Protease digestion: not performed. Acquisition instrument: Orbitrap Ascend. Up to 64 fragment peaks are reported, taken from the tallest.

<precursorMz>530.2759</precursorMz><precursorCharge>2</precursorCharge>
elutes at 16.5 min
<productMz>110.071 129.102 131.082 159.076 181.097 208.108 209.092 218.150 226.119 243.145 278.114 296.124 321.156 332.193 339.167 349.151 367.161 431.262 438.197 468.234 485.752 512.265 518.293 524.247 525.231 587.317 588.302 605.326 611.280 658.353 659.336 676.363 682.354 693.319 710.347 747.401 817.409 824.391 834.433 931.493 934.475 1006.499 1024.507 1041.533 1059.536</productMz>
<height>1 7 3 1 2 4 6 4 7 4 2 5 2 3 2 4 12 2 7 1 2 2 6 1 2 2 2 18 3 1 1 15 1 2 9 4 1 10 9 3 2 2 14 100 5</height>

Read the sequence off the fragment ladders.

Since the precursor at m/z 530.2759 has charge 2+, its neutral mass is 1058.537 Da.

From the C-terminus, the y series, with water plus one proton (19.018) as its origin:
y2 218.150: +199.132 = a gap, perhaps A + K
y3 332.193: +114.043 = N
y4 431.262: +99.069 = V
y5 518.293: +87.031 = S
y6 605.326: +87.033 = S
y7 676.363: +71.037 = A
y8 747.401: +71.038 = A
y9 834.433: +87.032 = S
y10 931.493: +97.060 = P
Intact peptide (MH+) less the final y ion: 128.05 = Q

What the steps support is QPSAASSVN<gap 199.132>; they leave the rest open.

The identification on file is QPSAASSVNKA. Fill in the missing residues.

199.132 = KA (calculated 199.132)
The peptide's calculated mass is 1058.536 Da.

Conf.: near certain, 99%
Explained peaks: [(131.08, "int. SA-28"), (159.08, "int. SA"), (208.11, "b2-18"), (209.09, "b2-17"), (218.15, "y2"), (226.12, "b2"), (243.15, "int. NK"), (296.12, "b3-17"), (332.19, "y3"), (367.16, "b4-17"), (431.26, "y4"), (438.20, "b5-17"), (485.75, "b10^2+"), (518.29, "y5"), (524.25, "b6-18"), (525.23, "b6-17"), (587.32, "y6-18"), (588.30, "y6-17"), (605.33, "y6"), (611.28, "b7-18"), (658.35, "y7-18"), (659.34, "y7-17"), (676.36, "y7"), (710.35, "b8-18"), (747.40, "y8"), (817.41, "y9-17"), (824.39, "b9-18"), (834.43, "y9"), (931.49, "y10")]